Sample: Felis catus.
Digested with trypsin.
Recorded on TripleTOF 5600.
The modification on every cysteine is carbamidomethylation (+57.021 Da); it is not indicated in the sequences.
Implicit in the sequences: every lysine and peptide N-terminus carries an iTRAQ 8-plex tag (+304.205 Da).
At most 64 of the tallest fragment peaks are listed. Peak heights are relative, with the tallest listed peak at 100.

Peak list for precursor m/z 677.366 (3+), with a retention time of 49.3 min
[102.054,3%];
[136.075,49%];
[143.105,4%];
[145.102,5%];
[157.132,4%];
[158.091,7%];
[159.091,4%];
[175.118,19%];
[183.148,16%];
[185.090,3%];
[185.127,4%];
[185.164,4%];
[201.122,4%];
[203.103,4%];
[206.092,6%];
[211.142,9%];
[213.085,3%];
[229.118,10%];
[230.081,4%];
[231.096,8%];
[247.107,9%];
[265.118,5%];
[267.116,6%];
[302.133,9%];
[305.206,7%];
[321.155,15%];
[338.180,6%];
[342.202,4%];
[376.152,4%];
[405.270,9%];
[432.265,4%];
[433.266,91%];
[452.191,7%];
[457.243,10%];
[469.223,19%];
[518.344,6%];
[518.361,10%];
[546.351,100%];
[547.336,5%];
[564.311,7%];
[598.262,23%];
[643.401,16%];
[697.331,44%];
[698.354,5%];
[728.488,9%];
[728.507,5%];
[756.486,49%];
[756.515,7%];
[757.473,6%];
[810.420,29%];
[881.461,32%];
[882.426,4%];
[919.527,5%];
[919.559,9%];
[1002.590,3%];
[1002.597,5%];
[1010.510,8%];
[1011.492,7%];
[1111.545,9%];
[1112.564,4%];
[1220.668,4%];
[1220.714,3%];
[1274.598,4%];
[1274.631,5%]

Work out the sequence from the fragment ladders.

The neutral mass of the precursor (m/z 677.366, 3+) is 2029.076 Da.

Start at 19.018 (water plus a proton) and follow the y series from the C-terminus:
y1 175.118: +156.100 = R
y2 338.180: +163.062 = Y
y3 469.223: +131.043 = M
y4 598.262: +129.039 = E
y5 697.331: +99.069 = V
y6 810.420: +113.089 = L/I
y7 881.461: +71.041 = A
y8 1010.510: +129.049 = E
y9 1111.545: +101.035 = T
y10 1274.598: +163.053 = Y
Gap between the last y ion and the whole peptide (MH+): 755.49 = an open gap

With a proton (1.007) as the starting point, the b ladder from the N-terminus reads:
b1 433.266: +432.259 = Q with the terminal +304.21
b2 546.351: +113.085 = L/I
b3 643.401: +97.050 = P
b4 756.486: +113.085 = L/I
b5 919.559: +163.073 = Y
b 1220.668: +301.109 = possibly D + W (order not shown)

Peptide matched to the spectrum: QLPIYTEAIVEMYR, computed mass 2029.086 Da. The ladders do not distinguish L from I.

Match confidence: 0.99
Labelled peaks:
y1: 175.118
y2: 338.180
y3: 469.223
y4: 598.262
y5: 697.331
y6: 810.420
y7: 881.461
y8: 1010.510
y9: 1111.545
y10: 1274.598
b1: 433.266
b2: 546.351
b3: 643.401
b4: 756.486
b5: 919.559
b8: 1220.668
y1-NH3: 158.091
y2-NH3: 321.155
y3-NH3: 452.191
b6-H2O: 1002.590
a1: 405.270
a2: 518.361
a4: 728.488
int(AI-CO): 157.132
int(LP-CO): 183.148
int(AI): 185.127
int(VE-CO): 201.122
int(TE-CO): 203.103
int(LP): 211.142
int(TE-H2O): 213.085
int(VE): 229.118
int(TE): 231.096
int(YT-H2O): 247.107
int(YT): 265.118
int(TEA): 302.133
int(IVE): 342.202
immonium E: 102.054
immonium Y: 136.075